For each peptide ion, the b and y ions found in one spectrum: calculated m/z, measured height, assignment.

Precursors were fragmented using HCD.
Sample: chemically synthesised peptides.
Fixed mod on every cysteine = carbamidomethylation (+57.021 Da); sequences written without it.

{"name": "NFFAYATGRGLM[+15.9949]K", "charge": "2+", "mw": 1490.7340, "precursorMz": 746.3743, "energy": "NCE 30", "productMz": [147.113, 262.119, 294.148, 409.187, 480.224, 506.766, 542.284, 615.819, 643.287, 677.376, 689.353, 778.424, 849.461, 1012.524, 1028.495, 1083.562, 1085.516, 1198.600, 1230.630, 1345.636], "RelativeIntensity": [8, 92, 10, 100, 40, 12, 15, 50, 8, 22, 15, 48, 73, 88, 5, 77, 5, 10, 43, 5], "ann": ["y1", "b2", "y2", "b3", "b4", "y9^2", "y10^2", "y11^2", "b5", "y6", "y12^2", "y7", "y8", "y9", "b9", "y10", "b10", "b11", "y11", "b12"]}

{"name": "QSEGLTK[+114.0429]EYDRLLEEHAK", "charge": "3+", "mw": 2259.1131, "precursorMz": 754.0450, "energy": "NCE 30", "productMz": [147.113, 216.098, 218.150, 355.209, 484.251, 498.285, 637.330, 701.852, 726.378, 822.921, 873.444, 929.987, 958.497, 995.563, 1023.019, 1057.511, 1066.535], "RelativeIntensity": [21, 18, 20, 15, 14, 15, 23, 33, 8, 41, 100, 19, 72, 15, 38, 12, 21], "ann": ["y1", "b2", "y2", "y3", "y4", "y8^2", "y10^2", "y11^2", "y6", "y12^2", "y13^2", "y14^2", "y15^2", "y8", "y16^2", "b17^2", "y17^2"]}

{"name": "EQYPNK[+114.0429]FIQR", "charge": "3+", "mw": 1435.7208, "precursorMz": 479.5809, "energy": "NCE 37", "productMz": [175.119, 258.108, 303.178, 403.238, 416.262, 421.172, 460.259, 508.785, 563.330, 805.468, 919.511, 1016.564], "RelativeIntensity": [42, 20, 48, 3, 74, 2, 4, 30, 100, 24, 37, 9], "ann": ["y1", "b2", "y2", "y5^2", "y3", "b3", "y6^2", "y7^2", "y4", "y5", "y6", "y7"]}